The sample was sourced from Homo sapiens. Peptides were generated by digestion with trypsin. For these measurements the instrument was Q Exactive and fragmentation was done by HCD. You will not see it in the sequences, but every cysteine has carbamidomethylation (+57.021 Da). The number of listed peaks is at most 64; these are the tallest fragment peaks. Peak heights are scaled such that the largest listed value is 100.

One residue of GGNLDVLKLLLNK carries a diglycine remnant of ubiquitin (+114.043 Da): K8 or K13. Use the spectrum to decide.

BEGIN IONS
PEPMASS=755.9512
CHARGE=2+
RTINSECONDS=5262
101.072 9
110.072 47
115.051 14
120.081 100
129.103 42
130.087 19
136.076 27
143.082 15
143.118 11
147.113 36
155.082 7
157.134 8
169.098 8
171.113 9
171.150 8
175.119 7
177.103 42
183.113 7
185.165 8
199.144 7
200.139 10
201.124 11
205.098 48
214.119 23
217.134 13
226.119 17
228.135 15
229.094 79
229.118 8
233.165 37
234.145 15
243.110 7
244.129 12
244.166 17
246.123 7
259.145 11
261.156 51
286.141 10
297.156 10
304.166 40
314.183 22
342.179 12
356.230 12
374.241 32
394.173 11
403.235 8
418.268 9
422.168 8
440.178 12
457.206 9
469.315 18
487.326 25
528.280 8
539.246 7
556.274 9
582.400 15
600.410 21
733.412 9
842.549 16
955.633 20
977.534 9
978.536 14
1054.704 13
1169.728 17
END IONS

The position is K8, as in GGNLDVLK(+114.04)LLLNK. The ion evidence from y1 at 147.113, y3 at 374.241 and y4 at 487.326 matches a modified K8 and not a modification on K13.

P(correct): 0.99
What each peak is:
115.051,b2
129.103,y1-H2O
130.087,y1-NH3
147.113,y1
229.094,b3
244.129,y2-NH3
261.156,y2
314.183,a4
342.179,b4
356.230,y3-H2O
374.241,y3
440.178,b5-NH3
457.206,b5
469.315,y4-H2O
487.326,y4
528.280,a6
539.246,b6-NH3
556.274,b6
582.400,internal-LK(+114.04)LL
600.410,y5
842.549,y6
955.633,y7
1054.704,y8
1169.728,y9